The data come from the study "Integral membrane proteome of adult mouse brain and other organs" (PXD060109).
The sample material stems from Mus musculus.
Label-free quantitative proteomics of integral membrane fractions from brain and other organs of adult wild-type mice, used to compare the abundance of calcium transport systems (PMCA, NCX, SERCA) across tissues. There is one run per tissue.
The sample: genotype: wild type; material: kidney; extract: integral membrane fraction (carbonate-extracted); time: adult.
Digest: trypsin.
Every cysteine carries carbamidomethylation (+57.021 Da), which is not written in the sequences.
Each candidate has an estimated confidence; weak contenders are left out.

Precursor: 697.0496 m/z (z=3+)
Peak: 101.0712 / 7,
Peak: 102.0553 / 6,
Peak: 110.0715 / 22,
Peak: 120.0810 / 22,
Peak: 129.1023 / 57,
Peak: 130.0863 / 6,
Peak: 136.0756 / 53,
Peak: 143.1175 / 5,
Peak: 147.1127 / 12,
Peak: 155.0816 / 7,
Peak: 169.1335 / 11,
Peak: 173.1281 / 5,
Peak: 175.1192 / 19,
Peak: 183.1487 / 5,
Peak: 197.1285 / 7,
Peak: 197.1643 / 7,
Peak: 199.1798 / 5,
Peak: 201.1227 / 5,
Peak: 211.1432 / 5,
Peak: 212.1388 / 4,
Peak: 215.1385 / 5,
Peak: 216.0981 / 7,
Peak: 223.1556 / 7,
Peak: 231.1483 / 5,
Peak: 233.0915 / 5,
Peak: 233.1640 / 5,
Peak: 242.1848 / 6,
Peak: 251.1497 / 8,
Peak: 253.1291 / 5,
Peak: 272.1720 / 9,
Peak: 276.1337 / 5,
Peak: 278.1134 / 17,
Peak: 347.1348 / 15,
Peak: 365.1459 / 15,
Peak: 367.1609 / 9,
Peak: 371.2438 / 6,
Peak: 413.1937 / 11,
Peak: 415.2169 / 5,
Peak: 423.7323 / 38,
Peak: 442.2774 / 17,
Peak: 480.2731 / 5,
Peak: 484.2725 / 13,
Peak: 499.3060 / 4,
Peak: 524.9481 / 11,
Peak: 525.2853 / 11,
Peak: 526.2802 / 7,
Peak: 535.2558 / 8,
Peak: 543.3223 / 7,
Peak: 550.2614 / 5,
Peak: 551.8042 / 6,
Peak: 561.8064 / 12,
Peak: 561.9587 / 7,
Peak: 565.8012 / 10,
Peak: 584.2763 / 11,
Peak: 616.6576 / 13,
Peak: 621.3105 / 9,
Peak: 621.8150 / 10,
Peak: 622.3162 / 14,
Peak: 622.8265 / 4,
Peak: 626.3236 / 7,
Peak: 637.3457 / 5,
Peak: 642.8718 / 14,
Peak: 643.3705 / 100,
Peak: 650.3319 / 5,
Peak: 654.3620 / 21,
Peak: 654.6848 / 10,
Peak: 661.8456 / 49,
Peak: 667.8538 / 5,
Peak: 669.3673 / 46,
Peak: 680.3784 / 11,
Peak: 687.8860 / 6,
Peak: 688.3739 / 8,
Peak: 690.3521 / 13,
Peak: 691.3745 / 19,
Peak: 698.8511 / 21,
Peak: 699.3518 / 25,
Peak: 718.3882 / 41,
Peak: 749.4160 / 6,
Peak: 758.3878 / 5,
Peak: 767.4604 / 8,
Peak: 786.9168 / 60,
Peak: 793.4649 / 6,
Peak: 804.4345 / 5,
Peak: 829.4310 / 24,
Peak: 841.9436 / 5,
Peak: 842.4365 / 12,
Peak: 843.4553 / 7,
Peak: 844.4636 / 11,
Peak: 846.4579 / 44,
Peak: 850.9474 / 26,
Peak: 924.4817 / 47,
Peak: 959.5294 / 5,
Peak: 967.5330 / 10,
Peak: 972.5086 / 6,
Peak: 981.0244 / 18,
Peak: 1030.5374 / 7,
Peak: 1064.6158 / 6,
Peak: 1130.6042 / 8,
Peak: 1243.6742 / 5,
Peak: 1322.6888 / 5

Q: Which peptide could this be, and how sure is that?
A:
  KLFQHIAEYLPSYARPR, almost certain

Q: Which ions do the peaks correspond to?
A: y1 (175.1192), y2 (272.1720), y4 (499.3060), y6 (749.4160), y7 (846.4579), y7^2 (423.7323), y8 (959.5294), y8^2 (480.2731), y9^2 (561.8064), y10^2 (626.3236), y11 (1322.6888), y11^2 (661.8456), y12^2 (718.3882), y13^2 (786.9168), y14^2 (850.9474), y15^2 (924.4817), y15^3 (616.6576), y16^2 (981.0244), b2 (242.1848), b5 (654.3620), b6 (767.4604), b8 (967.5330), b8^2 (484.2725), b9 (1130.6042), b9^2 (565.8012), b10 (1243.6742), y7-NH3 (829.4310), y7-NH3^2 (415.2169), y14-H2O^2 (841.9436), y14-NH3^2 (842.4365), y16-NH3^2 (972.5086), b3-H2O (371.2438), b5-NH3 (637.3457), precursor-NH3^3 (691.3745), LP-CO internal (183.1487), LP internal (211.1432), HI-CO internal (223.1556), HI internal (251.1497), FQ internal (276.1337), FQH internal (413.1937), LFQH internal (526.2802), immonium Q (101.0712), immonium E (102.0553), immonium H (110.0715), immonium F (120.0810), immonium Y (136.0756)